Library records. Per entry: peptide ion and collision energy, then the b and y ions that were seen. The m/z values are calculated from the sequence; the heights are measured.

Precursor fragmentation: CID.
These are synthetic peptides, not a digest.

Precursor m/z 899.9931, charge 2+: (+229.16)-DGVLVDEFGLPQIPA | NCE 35
300.192	2	y3
501.287	2	b3
525.303	35	y5
638.387	8	y6
695.409	2	y7
713.440	6	b5
828.466	2	b6
842.477	4	y8
957.509	4	b7
1086.547	4	y10
1104.578	8	b8
1161.599	4	b9
1185.615	2	y11
1274.683	100	b10
1499.794	4	b12
1612.878	39	b13

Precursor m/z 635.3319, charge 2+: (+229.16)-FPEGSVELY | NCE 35
295.165	17	y2
377.239	17	b1
424.208	25	y3
603.334	12	b3
747.387	8	b5
846.456	21	b6
893.425	8	y8
975.498	100	b7
1088.583	17	b8

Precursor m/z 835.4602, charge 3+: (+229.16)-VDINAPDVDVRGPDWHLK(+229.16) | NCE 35
329.239	3	b1
376.276	9	y1
444.266	11	b2
489.360	6	y2
541.303	2	y7(2+)
557.350	5	b3
619.354	4	y8(2+)
626.419	3	y3
668.888	100	y9(2+)
671.393	7	b4
712.391	4	b11(2+)
726.401	3	y10(2+)
740.901	4	b12(2+)
742.430	10	b5
775.936	21	y11(2+)
789.428	3	b13(2+)
812.498	35	y4
846.941	27	b14(2+)
881.976	5	y13(2+)
917.494	3	y14(2+)
927.525	1	y5
939.981	1	b15(2+)
954.509	15	b7
974.516	7	y15(2+)
1008.510	4	b16(2+)
1024.578	2	y6
1031.058	7	y16(2+)
1053.578	3	b8
1065.052	6	b17(2+)
1081.599	5	y7
1088.571	8	y17(2+)
1168.605	35	b9
1267.673	2	b10
1336.769	1	y9

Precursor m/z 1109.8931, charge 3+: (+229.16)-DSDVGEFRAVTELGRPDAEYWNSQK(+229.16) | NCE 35
345.197	6	b1
376.276	11	y1
432.229	1	b2
504.334	4	y2
547.256	21	b3
568.283	6	b8(2+)
591.366	6	y3
592.301	2	y7(2+)
603.801	1	b9(2+)
627.819	1	y8(2+)
646.325	2	b4
653.335	1	b10(2+)
703.346	4	b5
705.409	8	y4
733.859	3	y10(2+)
768.381	5	b12(2+)
811.910	2	y11(2+)
824.923	2	b13(2+)
832.389	19	b6
840.421	4	y12(2+)
853.433	2	b14(2+)
891.489	7	y5
896.963	32	y13(2+)
931.484	14	b15(2+)
961.484	4	y14(2+)
979.457	4	b7
980.010	7	b16(2+)
1012.008	3	y15(2+)
1037.524	100	b17(2+)
1054.552	17	y6
1061.542	5	y16(2+)
1073.042	4	b18(2+)
1097.061	3	y17(2+)
1135.558	2	b8
1137.564	8	b19(2+)
1175.111	2	y18(2+)
1183.594	4	y7
1206.595	2	b9
1219.095	3	b20(2+)
1248.645	21	y19(2+)
1254.632	56	y8
1305.664	4	b10
1312.135	8	b21(2+)
1313.167	9	y20(2+)
1341.677	3	y21(2+)
1369.156	3	b22(2+)
1369.659	7	y9
1391.212	26	y22(2+)
1406.711	2	b11
1412.672	3	b23(2+)
1448.725	4	y23(2+)
1466.711	11	y10
1476.702	7	b24(2+)
1492.241	3	y24(2+)
1535.754	8	b12
1648.838	2	b13
1792.918	2	y13

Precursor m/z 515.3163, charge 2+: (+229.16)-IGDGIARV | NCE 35
229.658	8	y4(2+)
258.169	2	y5(2+)
274.187	3	y2
315.682	26	y6(2+)
343.254	36	b1
344.193	5	y7(2+)
345.224	5	y3
400.276	39	b2
456.777	100	b7(2+)
515.303	9	b3
572.324	21	b4
630.357	5	y6
685.408	59	b5
687.378	45	y7
756.445	38	b6

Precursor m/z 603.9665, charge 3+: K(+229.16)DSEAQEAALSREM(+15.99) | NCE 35
237.150	8	b2(2+)
295.096	10	y2
444.735	2	b6(2+)
451.197	33	y3
509.256	12	b7(2+)
525.748	4	y9(2+)
538.229	33	y4
544.775	21	b8(2+)
560.324	4	b3
561.266	6	y10(2+)
580.293	48	b9(2+)
636.835	48	b10(2+)
651.313	17	y5
680.351	52	b11(2+)
689.367	2	b4
722.350	12	y6
758.402	90	b12(2+)
760.404	15	b5
793.387	8	y7
822.923	100	b13(2+)
922.430	2	y8